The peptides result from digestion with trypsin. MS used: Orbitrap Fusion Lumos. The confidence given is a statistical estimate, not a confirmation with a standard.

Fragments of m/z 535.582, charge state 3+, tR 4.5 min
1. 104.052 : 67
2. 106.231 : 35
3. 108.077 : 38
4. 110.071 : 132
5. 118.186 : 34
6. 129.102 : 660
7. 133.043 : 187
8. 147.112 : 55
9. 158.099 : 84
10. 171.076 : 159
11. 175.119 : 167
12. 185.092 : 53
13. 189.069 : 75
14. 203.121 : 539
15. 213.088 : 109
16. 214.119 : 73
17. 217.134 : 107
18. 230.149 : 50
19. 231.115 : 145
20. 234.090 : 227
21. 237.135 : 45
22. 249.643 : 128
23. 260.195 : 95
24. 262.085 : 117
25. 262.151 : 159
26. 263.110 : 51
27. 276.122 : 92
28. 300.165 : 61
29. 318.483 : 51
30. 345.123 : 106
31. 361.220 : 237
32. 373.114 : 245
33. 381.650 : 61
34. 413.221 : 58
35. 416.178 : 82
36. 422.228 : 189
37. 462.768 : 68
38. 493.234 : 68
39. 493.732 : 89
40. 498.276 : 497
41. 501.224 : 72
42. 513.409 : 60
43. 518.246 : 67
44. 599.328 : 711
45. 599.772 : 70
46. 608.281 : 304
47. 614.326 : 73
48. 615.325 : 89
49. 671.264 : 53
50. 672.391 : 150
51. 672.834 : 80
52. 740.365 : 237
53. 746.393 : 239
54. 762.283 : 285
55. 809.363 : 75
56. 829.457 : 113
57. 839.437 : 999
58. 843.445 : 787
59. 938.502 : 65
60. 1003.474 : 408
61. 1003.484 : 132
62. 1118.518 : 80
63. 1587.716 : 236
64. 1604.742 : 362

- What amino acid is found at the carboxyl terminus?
  Arginine, written R.

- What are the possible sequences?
  * C[Carbamidomethyl]TKPDC[Carbamidomethyl]PFTHVSR (0.99)

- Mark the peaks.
  y7 at 843.45 | y5 at 599.33 | y4 at 498.28 | y8 at 1003.47 | y10²⁺ at 608.28 | b6 at 762.28 | int. PDC[Carbamidomethyl] at 373.11 | y6 at 746.39 | y3 at 361.22 | a2 at 234.09 | y7²⁺ at 422.23 | a1 at 133.04 | y1 at 175.12 | y2 at 262.15 | imm. H at 110.07 | y4²⁺ at 249.64 | b2 at 262.09 | int. PD at 213.09 | y8-NH3²⁺ at 493.73 | y9 at 1118.52 | y10-NH3²⁺ at 599.77 | y8-H2O²⁺ at 493.23 | b6²⁺ at 381.65 | y5²⁺ at 300.17 | y7-H2O²⁺ at 413.22 | int. PD-CO at 185.09 | int. TK at 230.15 | int. HV at 237.14

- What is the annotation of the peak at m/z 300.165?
  The m/z 300.165 peak is y5²⁺, meaning the last 5 residues (THVSR), charge 2+.